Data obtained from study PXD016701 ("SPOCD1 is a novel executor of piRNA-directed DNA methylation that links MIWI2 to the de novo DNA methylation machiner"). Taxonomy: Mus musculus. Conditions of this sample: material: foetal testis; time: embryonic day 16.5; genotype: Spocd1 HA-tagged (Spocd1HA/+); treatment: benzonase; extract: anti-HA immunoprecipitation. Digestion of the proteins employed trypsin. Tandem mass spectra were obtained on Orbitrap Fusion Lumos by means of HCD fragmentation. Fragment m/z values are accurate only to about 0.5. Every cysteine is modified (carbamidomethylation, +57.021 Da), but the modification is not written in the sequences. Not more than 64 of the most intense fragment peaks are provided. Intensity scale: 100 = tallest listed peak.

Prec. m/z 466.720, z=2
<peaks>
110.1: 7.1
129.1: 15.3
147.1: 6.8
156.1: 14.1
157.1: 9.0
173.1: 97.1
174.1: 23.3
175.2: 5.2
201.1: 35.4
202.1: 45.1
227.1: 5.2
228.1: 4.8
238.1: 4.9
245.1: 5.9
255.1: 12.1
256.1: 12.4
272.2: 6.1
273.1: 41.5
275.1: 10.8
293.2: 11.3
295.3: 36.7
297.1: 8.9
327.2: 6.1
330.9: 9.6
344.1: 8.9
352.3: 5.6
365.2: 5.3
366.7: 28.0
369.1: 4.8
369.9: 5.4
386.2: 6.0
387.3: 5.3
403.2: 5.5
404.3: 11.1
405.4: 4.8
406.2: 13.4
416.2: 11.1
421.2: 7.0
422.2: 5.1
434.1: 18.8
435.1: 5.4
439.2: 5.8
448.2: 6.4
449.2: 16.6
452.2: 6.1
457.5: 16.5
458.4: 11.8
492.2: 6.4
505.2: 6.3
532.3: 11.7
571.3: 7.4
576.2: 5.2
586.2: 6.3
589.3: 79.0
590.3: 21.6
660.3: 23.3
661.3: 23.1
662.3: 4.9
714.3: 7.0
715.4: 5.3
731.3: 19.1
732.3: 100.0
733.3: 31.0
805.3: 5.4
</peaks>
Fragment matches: 156.1 y1 +H; 293.2 y2 +H; 421.2 y3 +Q; 492.2 y4 +A; 589.3 y5 +P; 295.3 y5++; 660.3 y6 +A; 330.9 y6++; 731.3 y7 +A; 202.1 b2 +NS; 273.1 b3 +A; 344.1 b4 +A; 275.1 y2-H2O; 403.2 y3-H2O; 571.3 y5-H2O; 714.3 y7-NH3; 255.1 b3-H2O; 256.1 b3-NH3; 327.2 b4-NH3; 245.1 a3; 110.1 imm(H); 590.3 y5 isotope
Peptide call: NSAAPAQHH - confident, 99%
PTMs: none; Theoretical neutral mass: 931.4260 Da; Share of listed intensity explained: 39%; Backbone bonds with an ion: 7 of 8; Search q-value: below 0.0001; Measured neutral mass: 931.425 Da